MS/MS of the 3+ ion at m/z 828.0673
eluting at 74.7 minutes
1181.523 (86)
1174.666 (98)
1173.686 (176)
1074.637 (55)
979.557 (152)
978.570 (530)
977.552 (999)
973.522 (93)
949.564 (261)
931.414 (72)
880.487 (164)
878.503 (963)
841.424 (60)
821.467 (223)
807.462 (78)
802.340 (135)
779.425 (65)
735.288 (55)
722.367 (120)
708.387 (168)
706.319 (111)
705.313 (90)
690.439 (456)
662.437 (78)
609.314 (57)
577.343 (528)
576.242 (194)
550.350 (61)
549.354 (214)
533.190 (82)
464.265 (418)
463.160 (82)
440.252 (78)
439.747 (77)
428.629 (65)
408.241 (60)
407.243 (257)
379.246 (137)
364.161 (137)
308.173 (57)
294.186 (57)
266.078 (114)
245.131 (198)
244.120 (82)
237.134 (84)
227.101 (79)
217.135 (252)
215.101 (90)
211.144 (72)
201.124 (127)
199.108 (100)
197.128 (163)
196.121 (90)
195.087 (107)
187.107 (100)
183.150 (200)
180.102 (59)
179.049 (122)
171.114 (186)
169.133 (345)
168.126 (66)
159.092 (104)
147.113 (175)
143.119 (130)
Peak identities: 977.552: b10, 878.503: b9, 577.343: b6, 690.439: b7, 464.265: b5, 169.133: internal VP-CO, 949.564: a10, 407.243: b4, 217.135: internal LM-CO, 821.467: b8, 183.150: internal PI-CO, 245.131: internal LM, 576.242: y5, 171.114: b2, 1173.686: b12, 147.113: y1, 197.128: internal VP, 364.161: y3, 379.246: a4, 143.119: a2, 195.087: internal HG, 237.134: internal VH, 533.190: y9(2+), 662.437: a7, 440.252: b9(2+)+i, 439.747: b9(2+), 211.144: internal PI, 308.173: internal HGI
Peptide matches: {"AVVHGILMGVPVPFPIPEPDGC(+57.02)K, carrying an iron(III) ion in place of three protons (+52.911 Da) at an undetermined site": "fairly confident"}
Source protein: NPC intracellular cholesterol transporter 2 (NPC2, P61916) | Measured neutral mass: 2481.180 Da

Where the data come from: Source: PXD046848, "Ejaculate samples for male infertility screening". The sample was sourced from Homo sapiens. The study compares the proteome of whole ejaculate with the proteomes of seminal plasma and spermatozoa separated from the same ejaculate. The aim is to judge whether ejaculate can serve as a simple specimen for protein markers of male fertility. Semen came from three healthy normozoospermic fertile donors; each fraction was measured by label-free shotgun proteomics with technical replicate injections. Conditions of this sample: material: seminal plasma; clinical group: healthy normozoospermic fertile. Proteins were cut into peptides with trypsin. The experiment used Q Exactive HF as its mass spectrometer.